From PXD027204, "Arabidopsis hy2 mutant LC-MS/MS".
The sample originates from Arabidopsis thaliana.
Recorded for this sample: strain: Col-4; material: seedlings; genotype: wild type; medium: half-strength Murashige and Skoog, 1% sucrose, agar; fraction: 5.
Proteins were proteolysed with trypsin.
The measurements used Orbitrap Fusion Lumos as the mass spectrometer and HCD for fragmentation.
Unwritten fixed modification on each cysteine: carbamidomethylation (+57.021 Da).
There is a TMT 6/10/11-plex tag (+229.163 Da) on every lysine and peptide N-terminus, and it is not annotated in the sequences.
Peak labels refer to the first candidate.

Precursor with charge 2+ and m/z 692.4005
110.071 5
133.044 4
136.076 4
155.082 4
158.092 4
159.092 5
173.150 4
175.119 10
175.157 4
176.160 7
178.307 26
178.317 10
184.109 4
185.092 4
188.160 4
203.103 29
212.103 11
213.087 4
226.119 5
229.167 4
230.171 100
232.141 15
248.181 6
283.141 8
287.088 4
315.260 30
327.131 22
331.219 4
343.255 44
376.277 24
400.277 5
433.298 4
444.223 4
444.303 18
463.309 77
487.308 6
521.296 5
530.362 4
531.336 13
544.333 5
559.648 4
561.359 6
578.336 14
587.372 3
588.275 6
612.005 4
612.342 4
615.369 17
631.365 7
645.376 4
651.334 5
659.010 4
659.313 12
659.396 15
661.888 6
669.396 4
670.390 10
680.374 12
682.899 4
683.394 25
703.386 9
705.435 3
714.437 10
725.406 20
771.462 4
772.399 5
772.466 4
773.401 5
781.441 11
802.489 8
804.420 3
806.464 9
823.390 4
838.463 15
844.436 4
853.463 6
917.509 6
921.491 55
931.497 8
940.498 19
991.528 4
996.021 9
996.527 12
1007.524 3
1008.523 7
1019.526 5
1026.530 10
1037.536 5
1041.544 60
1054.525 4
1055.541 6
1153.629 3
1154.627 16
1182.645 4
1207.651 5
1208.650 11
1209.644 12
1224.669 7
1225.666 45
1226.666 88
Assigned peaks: {"376.28": "y(1) +K", "463.31": "y(2) +S", "578.34": "y(3) +D", "725.41": "y(4) +F", "853.46": "y(5) +Q", "940.50": "y(6) +S", "1041.54": "y(7) +T", "343.26": "b(1) +I", "444.30": "b(2) +T", "531.34": "b(3) +S", "659.40": "b(4) +Q", "806.46": "b(5) +F", "921.49": "b(6) +D", "1008.52": "b(7) +S", "315.26": "a(1)", "683.39": "p-H2O++", "230.17": "intact tag"}
Call: ITSQFDSK
Match probability: 0.99
Modifications: only the fixed ones
Formula: C56[13C]8H104N12[15N]2O19
Calculated mass: 1382.7811 Da
Mass error: +3.8 ppm
Bond coverage: 7 of 7
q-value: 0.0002
Neutral mass: 1382.786 Da
Order not shown by the fragments: none